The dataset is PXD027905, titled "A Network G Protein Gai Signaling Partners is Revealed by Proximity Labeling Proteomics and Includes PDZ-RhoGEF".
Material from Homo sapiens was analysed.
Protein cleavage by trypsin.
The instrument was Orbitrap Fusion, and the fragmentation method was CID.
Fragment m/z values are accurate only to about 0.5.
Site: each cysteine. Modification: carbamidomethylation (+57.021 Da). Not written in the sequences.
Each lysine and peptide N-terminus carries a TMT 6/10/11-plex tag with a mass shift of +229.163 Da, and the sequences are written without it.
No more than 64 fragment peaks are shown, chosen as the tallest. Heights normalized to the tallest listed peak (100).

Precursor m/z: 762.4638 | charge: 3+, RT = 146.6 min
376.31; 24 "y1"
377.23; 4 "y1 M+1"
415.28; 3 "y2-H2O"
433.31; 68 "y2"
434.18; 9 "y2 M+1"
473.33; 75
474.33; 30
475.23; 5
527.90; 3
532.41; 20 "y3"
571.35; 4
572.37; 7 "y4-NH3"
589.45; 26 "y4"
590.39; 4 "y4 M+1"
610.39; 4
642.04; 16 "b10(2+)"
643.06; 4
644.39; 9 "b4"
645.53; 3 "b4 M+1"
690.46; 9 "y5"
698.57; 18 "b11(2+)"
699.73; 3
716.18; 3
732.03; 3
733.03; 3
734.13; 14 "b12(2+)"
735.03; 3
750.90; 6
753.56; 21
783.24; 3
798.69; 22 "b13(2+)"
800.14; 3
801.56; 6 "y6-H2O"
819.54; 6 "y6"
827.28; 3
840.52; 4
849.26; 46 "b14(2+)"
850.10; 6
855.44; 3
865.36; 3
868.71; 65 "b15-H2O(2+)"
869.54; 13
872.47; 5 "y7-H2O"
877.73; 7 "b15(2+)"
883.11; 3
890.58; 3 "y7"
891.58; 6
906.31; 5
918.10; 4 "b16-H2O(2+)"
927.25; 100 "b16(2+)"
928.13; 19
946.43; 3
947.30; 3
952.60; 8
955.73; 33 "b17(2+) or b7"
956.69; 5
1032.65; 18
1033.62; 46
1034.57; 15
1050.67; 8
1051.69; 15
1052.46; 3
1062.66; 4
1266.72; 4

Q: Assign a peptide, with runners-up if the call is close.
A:
- LSTLPITVDILAETGVGK | secure, 99%

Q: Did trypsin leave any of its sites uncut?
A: None present.

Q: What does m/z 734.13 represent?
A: m/z 734.13 is due to b12(2+), that is, the first 12 residues (LSTLPITVDILA), charge 2+.

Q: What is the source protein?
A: Elongin-A (ELOA, Q14241), residues 33 to 50.

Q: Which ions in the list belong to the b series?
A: b4, b10, b11, b12, b13, b14, b15 and b16.